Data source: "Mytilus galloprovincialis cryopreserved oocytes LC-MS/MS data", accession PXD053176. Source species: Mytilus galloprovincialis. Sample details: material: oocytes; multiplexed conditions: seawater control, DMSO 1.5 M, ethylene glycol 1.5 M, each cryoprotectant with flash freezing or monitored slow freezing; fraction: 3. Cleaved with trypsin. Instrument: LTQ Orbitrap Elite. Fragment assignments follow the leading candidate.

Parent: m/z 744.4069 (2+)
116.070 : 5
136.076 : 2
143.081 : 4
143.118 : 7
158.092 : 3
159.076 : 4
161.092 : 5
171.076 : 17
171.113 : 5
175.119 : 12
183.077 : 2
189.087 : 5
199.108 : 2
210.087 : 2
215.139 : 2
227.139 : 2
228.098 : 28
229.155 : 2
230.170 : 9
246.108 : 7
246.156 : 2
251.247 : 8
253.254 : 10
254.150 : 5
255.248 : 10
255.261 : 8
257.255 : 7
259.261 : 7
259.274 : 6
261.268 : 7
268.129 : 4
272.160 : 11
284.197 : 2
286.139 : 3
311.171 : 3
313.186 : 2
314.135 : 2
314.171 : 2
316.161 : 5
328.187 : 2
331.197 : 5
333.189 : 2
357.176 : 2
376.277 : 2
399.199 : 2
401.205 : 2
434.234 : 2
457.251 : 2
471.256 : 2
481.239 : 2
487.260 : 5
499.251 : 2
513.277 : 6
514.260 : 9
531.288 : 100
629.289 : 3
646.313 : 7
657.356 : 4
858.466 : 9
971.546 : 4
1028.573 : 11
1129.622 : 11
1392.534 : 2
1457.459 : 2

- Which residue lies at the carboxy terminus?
  R = arginine.

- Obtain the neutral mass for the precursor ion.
  1486.799 Da. Working: subtract the proton mass 1.00728 from the m/z, then multiply by 2.

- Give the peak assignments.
  175.119 y1+, 246.156 y2+, 333.189 y3+, 434.234 y4+, 531.288 y5+, 646.313 y6+, 858.466 y8+, 971.546 y9+, 1028.573 y10+, 1129.622 y11+, 189.087 b2+, 246.108 b3+, 158.092 y1-NH3+, 316.161 y3-NH3+, 513.277 y5-H2O+, 514.260 y5-NH3+, 629.289 y6-NH3+, 171.076 b2-H2O+, 228.098 b3-H2O+, 499.251 b6-H2O+, 161.092 a2+, 143.118 int GL-CO, 159.076 int TG, 171.113 int GL, 199.108 int PT, 215.139 int LT, 254.150 int TGL-H2O, 268.129 int PTS-H2O, 272.160 int TGL, 284.197 int GLL, 286.139 int PTS, 314.135 int DPT, 328.187 int LVD, 357.176 int PTSA

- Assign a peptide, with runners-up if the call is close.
  STGLTGLLVDPTSAR
Confidence: 0.99

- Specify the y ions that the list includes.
  y1, y2, y3, y4, y5, y6, y8, y9, y10 and y11.